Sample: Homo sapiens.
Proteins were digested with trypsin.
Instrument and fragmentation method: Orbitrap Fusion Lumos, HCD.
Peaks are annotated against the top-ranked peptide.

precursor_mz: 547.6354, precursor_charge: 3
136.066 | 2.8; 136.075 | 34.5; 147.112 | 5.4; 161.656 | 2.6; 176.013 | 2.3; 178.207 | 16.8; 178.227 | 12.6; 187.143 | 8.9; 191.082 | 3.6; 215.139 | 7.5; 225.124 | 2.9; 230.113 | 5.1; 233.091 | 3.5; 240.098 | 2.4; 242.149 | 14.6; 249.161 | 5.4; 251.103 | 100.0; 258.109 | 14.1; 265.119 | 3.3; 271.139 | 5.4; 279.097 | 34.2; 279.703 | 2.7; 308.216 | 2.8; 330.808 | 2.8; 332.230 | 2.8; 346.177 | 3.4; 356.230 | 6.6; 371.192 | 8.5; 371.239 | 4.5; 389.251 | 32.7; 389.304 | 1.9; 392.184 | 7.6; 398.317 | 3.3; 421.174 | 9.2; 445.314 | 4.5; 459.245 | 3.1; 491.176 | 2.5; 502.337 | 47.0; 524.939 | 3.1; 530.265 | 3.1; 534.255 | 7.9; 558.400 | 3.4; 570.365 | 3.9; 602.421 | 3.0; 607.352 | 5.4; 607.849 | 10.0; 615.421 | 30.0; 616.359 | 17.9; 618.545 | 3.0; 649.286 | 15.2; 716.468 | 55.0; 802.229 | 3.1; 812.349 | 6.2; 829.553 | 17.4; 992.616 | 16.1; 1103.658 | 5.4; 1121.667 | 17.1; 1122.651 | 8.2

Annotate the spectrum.
251.10: a2
716.47: y5
502.34: y3
136.08: immonium Y
279.10: b2
389.25: y2
615.42: y4
616.36: y9-H2O^2
829.55: y6
1121.67: y8
992.62: y7
649.29: b5
242.15: int(IQ)
258.11: int(QE)
421.17: int(QEY)
187.14: int(LT-CO)
371.19: int(IQE)
534.26: int(YIQE)
392.18: b3
215.14: int(LT)
356.23: int(LK(+114.04))
812.35: b6
147.11: y1
1103.66: y8-H2O
230.11: int(QE-CO)
371.24: y2-H2O
570.37: int(TLLK(+114.04))
308.22: y4^2
240.10: int(QE-H2O)

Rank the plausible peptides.
DYIQEYLTLLK(+114.04)K - firm

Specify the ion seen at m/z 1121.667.
m/z 1121.667 = y8; the last 8 residues (EYLTLLKK), charge 1+.

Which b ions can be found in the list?
b2, b3, b5 and b6.